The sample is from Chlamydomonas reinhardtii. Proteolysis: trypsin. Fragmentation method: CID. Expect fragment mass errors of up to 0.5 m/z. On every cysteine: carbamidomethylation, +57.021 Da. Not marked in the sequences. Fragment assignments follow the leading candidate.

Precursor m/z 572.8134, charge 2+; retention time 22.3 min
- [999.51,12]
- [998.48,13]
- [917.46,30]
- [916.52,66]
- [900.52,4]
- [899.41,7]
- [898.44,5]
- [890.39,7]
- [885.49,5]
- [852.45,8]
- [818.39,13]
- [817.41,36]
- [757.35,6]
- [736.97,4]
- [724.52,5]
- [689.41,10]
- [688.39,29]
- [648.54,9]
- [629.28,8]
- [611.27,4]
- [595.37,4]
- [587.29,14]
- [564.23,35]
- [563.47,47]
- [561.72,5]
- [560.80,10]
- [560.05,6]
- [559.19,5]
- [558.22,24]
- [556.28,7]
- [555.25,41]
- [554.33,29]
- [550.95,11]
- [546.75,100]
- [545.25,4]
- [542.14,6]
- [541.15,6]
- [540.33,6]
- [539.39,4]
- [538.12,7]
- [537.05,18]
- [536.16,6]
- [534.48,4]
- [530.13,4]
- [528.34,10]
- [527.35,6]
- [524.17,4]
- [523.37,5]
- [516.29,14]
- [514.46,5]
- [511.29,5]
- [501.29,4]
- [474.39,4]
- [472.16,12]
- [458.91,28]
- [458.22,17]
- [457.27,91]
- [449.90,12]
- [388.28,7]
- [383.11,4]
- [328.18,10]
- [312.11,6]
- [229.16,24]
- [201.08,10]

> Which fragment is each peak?
388.28 -> y3 +QLK, 516.29 -> y4 +Q, 587.29 -> y5 +A, 688.39 -> y6 +T, 817.41 -> y7 +E, 916.52 -> y8 +V, 458.91 -> y8^2, 523.37 -> y9^2 +E, 229.16 -> b2 +VE, 328.18 -> b3 +V, 457.27 -> b4 +E, 558.22 -> b5 +T, 629.28 -> b6 +A, 757.35 -> b7 +Q, 885.49 -> b8 +Q, 998.48 -> b9 +L, 898.44 -> y8-H2O, 899.41 -> y8-NH3, 449.90 -> y8-H2O^2, 540.33 -> b5-H2O, 611.27 -> b6-H2O, 201.08 -> a2, 563.47 -> parent-H2O^2, 458.22 -> b4 iso1, 559.19 -> b5 iso1, 689.41 -> y6 iso1, 818.39 -> y7 iso1, 900.52 -> y8-NH3 iso1, 917.46 -> y8 iso1

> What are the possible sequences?
VEVETAQQLK
Estimated probability: 0.99

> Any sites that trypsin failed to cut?
Missed cleavages: none.

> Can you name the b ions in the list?
b2, b3, b4, b5, b6, b7, b8 and b9.

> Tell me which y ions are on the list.
y3, y4, y5, y6, y7, y8 and y9.